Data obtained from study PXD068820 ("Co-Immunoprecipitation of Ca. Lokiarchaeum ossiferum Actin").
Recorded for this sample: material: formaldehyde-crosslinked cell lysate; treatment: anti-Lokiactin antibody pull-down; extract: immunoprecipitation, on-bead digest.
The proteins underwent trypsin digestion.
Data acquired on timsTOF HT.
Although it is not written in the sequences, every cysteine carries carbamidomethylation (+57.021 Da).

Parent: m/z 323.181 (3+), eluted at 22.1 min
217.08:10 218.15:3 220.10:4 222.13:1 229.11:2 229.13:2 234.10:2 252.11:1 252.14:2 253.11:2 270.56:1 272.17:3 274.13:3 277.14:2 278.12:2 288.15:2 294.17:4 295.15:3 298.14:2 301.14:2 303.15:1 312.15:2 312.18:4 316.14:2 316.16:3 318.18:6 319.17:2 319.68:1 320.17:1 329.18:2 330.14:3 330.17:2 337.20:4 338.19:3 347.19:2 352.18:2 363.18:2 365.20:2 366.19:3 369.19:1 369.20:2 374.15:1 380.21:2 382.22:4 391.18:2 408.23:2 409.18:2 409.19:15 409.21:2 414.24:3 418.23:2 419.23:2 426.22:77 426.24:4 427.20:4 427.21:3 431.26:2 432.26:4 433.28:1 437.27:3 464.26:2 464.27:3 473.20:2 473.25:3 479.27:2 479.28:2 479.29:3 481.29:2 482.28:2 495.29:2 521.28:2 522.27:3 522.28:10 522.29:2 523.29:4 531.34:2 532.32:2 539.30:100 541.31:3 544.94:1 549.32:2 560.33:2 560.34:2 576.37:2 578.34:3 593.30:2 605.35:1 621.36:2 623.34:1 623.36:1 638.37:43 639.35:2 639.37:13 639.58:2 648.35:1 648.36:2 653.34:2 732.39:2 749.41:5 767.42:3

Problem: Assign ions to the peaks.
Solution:
- y2, 312.18
- y3, 369.20
- y4, 426.22
- y5, 539.30
- y6, 638.37
- y7, 767.42
- b3, 330.17
- y2-H2O, 294.17
- y2-NH3, 295.15
- y3-NH3, 352.18
- y4-NH3, 409.19
- y5-NH3, 522.28
- y6-NH3, 621.36
- y7-H2O, 749.41
- SE internal, 217.08

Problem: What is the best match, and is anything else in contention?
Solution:
1. LSEVLGGHR - 99%